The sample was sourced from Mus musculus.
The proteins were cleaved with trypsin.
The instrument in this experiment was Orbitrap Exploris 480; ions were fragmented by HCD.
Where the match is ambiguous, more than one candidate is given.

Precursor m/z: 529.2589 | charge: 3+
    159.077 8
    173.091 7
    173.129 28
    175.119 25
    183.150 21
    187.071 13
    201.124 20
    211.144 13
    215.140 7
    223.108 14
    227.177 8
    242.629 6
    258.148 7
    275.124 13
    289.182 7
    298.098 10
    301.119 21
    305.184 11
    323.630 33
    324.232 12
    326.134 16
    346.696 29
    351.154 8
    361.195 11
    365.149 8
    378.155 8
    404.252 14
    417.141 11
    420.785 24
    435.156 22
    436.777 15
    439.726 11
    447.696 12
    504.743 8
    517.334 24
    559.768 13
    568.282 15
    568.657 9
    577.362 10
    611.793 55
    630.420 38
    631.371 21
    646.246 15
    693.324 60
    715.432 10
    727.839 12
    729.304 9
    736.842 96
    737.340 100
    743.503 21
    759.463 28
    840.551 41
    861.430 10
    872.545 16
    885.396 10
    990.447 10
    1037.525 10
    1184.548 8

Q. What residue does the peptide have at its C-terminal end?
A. R = arginine.

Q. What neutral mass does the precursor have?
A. 1584.755 Da, obtained as 3 × (m/z − 1.00728).

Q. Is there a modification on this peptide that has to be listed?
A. Negative.

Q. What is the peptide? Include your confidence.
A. ISYSQEADDRVFR
Certainty: firm, 99%

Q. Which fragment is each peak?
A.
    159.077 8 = ?
    173.091 7 = ?
    173.129 28 = a2
    175.119 25 = y1
    183.150 21 = ?
    187.071 13 = ?
    201.124 20 = b2
    211.144 13 = ?
    215.140 7 = ?
    223.108 14 = ?
    227.177 8 = ?
    242.629 6 = ?
    258.148 7 = ?
    275.124 13 = ?
    289.182 7 = y4^2
    298.098 10 = ?
    301.119 21 = ?
    305.184 11 = ?
    323.630 33 = ?
    324.232 12 = ?
    326.134 16 = ?
    346.696 29 = y5^2
    351.154 8 = ?
    361.195 11 = ?
    365.149 8 = ?
    378.155 8 = ?
    404.252 14 = ?
    417.141 11 = ?
    420.785 24 = ?
    435.156 22 = ?
    436.777 15 = ?
    439.726 11 = y7^2
    447.696 12 = ?
    504.743 8 = ?
    517.334 24 = ?
    559.768 13 = y9-17^2
    568.282 15 = y9^2
    568.657 9 = ?
    577.362 10 = y4
    611.793 55 = y10^2
    630.420 38 = ?
    631.371 21 = ?
    646.246 15 = ?
    693.324 60 = y11^2
    715.432 10 = ?
    727.839 12 = y12-18^2
    729.304 9 = ?
    736.842 96 = y12^2
    737.340 100 = y12^2 isotope
    743.503 21 = ?
    759.463 28 = ?
    840.551 41 = ?
    861.430 10 = y7-17
    872.545 16 = ?
    885.396 10 = ?
    990.447 10 = y8-17
    1037.525 10 = ?
    1184.548 8 = ?

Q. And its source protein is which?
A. Alkyldihydroxyacetonephosphate synthase, peroxisomal (Agps, Q8C0I1), residues 160 to 172.

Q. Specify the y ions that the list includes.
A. y1, y4, y5, y7, y9, y10, y11 and y12.

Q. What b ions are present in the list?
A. b2.

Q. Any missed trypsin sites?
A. No cut occurred after R10, so the count is 1.